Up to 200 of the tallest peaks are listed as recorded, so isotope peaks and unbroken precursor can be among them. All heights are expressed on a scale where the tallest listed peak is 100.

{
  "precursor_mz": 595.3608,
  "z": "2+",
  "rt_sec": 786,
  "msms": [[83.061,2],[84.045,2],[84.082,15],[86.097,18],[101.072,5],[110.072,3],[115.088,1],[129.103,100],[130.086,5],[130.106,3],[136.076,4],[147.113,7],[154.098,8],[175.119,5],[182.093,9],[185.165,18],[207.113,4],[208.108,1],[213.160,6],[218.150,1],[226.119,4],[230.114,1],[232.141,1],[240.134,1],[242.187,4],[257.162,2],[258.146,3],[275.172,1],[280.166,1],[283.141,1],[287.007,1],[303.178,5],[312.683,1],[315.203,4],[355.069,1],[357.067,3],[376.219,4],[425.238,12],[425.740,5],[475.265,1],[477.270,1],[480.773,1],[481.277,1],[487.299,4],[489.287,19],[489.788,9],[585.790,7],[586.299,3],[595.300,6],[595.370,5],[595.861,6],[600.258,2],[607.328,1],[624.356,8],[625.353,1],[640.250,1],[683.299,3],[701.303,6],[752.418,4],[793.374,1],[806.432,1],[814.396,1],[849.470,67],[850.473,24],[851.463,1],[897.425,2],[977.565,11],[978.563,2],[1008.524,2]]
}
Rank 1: VIKPQHALQR
Estimated confidence: firm
Elemental formula: C53H92N18O13; Calculated mass: 1188.7091 Da; Bonds covered: 7 of 9; Source protein: Acetolactate synthase (Pden_2169, A1B417); Location: 363-372; Taxon: Paracoccus denitrificans; Order not fixed by the main ion series: V1-I2, A7-L8
Peak identities:
m/z 849.470: y7
m/z 850.473: y7 isotope
m/z 489.287: y8++
m/z 185.165: a2
m/z 86.097: Imm-L/I
m/z 84.082: Imm-K-NH3
m/z 425.238: y7++
m/z 977.565: y8
m/z 489.788: y8++ isotope
m/z 624.356: y5
m/z 213.160: b2
m/z 175.119: y1
m/z 425.740: y7++ isotope
m/z 101.072: Imm-Q
m/z 303.178: y2
m/z 487.299: y4
m/z 242.187: int. IK
m/z 226.119: int. PQ
m/z 752.418: y6
m/z 110.072: Imm-H
m/z 978.563: y8 isotope
m/z 84.045: Imm-Q-NH3
m/z 275.172: b5-NH3++
m/z 481.277: y8-NH3++ isotope
m/z 312.683: y5++
m/z 607.328: y5-NH3
m/z 480.773: y8-NH3++

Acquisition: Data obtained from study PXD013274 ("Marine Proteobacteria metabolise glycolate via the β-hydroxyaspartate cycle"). The sample is from Paracoccus denitrificans PD1222. Sample details: strain: PD1222; material: cells; time: mid-exponential phase; extract: SDS lysate, tryptic peptides (SP3). The peptides come from proteins digested with trypsin. MS instrument: Q Exactive.